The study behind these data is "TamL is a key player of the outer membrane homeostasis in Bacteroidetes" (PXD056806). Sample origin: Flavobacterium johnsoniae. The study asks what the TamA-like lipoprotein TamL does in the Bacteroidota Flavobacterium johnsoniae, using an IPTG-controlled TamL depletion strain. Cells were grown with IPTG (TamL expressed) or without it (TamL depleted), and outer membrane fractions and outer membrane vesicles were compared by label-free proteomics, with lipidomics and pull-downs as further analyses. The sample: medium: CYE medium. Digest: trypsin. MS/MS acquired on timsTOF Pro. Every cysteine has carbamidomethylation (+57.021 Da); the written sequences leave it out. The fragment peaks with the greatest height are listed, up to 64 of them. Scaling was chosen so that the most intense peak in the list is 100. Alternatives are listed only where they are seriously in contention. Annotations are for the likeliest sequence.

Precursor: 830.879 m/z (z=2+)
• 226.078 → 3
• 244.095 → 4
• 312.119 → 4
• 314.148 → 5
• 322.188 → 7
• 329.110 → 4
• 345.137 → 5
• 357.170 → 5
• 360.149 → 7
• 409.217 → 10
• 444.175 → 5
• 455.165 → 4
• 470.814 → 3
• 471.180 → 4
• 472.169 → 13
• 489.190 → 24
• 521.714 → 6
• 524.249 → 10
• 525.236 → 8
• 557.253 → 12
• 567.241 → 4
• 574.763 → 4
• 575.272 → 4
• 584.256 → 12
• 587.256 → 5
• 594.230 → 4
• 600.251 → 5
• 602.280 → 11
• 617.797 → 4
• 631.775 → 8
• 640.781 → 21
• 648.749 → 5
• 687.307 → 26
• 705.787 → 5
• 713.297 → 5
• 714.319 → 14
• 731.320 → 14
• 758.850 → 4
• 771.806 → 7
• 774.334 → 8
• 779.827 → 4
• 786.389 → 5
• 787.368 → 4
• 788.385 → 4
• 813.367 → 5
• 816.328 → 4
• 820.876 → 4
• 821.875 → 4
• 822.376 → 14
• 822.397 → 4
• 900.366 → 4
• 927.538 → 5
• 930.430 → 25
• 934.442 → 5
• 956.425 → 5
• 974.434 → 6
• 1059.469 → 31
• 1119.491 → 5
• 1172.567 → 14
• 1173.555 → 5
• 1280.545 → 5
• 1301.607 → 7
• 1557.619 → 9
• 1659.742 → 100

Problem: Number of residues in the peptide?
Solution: Number of residues: 15.

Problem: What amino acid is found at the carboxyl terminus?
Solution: R (arginine).

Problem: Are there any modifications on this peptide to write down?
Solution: Yes - deamidation on N12.

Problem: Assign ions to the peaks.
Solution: 322.19 -> y2; 409.22 -> y3; 524.25 -> y4; 687.31 -> y5; 786.39 -> y6; 930.43 -> y8; 1059.47 -> y9; 1172.57 -> y10; 1301.61 -> y11; 758.85 -> y13++; 787.37 -> y14++; 360.15 -> b4; 489.19 -> b5; 602.28 -> b6; 731.32 -> b7; 974.43 -> b10; 471.18 -> b5-H2O; 472.17 -> b5-NH3; 713.30 -> b7-H2O; 956.43 -> b10-H2O; 1119.49 -> b11-H2O; 821.88 -> p-H2O++; 822.38 -> p-NH3++; 244.10 -> internal NE

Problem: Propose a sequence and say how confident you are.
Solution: SGTNEIEGSVYN[Deamidated]SFR (99%)

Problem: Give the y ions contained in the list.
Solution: y2, y3, y4, y5, y6, y8, y9, y10, y11, y13 and y14.